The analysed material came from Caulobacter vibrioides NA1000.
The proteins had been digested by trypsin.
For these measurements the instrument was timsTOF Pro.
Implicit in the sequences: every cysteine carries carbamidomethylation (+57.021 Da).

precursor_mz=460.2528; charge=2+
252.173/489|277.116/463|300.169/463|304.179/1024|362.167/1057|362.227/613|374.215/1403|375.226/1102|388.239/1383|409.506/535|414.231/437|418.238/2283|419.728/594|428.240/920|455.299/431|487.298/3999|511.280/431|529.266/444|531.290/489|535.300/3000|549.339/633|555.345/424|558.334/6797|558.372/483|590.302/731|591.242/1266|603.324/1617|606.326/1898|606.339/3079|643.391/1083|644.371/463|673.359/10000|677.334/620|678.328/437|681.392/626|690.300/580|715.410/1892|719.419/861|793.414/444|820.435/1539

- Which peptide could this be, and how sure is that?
  VFDAIAAGR (confidence 99%)

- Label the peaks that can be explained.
  374.215 y4
487.298 y5
558.334 y6
673.359 y7
820.435 y8
362.167 b3